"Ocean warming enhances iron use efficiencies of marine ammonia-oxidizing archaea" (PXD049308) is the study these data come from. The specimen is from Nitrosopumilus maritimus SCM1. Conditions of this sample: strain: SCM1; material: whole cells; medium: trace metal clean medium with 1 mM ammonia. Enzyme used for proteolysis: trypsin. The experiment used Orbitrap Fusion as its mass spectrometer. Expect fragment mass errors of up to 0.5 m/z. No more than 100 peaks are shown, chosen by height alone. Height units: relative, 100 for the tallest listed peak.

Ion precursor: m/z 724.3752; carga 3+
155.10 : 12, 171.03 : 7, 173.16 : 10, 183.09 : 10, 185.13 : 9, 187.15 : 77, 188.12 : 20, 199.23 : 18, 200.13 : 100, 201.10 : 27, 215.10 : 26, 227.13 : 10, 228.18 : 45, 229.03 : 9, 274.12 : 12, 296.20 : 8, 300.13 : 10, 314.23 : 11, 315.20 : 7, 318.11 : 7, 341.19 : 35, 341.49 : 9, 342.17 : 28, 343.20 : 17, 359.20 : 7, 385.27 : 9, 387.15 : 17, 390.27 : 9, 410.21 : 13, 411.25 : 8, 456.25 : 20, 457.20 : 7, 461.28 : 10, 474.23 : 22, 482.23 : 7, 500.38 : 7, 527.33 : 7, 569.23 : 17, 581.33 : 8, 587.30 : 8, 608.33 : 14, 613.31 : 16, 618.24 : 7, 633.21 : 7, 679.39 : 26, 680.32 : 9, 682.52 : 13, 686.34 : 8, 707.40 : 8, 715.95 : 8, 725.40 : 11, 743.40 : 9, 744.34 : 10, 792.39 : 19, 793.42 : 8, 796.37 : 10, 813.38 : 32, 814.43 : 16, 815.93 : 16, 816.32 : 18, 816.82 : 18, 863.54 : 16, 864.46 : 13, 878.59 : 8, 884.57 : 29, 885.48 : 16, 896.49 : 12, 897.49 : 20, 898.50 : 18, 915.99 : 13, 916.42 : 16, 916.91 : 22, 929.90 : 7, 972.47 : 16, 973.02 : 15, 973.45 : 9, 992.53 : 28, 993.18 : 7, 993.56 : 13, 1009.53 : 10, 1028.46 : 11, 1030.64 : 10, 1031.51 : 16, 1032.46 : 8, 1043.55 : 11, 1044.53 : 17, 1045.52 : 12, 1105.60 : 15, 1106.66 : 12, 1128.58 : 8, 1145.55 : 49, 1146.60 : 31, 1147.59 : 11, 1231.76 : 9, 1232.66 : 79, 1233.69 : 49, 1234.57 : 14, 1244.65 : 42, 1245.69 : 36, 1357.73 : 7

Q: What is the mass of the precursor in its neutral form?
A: 2170.104 Da, which is the difference m/z − 1.00728 multiplied by 3.

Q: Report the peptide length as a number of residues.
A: 20 residues.

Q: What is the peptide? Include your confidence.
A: NLISISDAIVNFAAESHVDR
Confidence: almost certain, 99%

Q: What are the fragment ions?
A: 613.31 -> y5; 813.38 -> y7; 884.57 -> y8; 1031.51 -> y9; 1145.55 -> y10; 1244.65 -> y11; 1357.73 -> y12; 679.39 -> y12++; 815.93 -> y15++; 915.99 -> y17++; 972.47 -> y18++; 228.18 -> b2; 341.19 -> b3; 743.40 -> b7; 1128.58 -> y10-NH3; 200.13 -> a2; 796.37 -> y7-NH3 or b8-H2O; 885.48 -> y8 isotope; 1032.46 -> y9 isotope; 1146.60 -> y10 isotope; 1245.69 -> y11 isotope

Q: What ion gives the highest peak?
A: That's a2 at m/z 200.13, in other words the first 2 residues (NL), charge 1+, minus CO.

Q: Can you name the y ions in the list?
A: y5, y7, y8, y9, y10, y11, y12, y15, y17 and y18.

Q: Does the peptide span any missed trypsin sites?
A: Zero missed sites.

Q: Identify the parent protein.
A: dTDP-glucose 4,6-dehydratase (Nmar_0125, A9A1Q4), residues 68 to 87.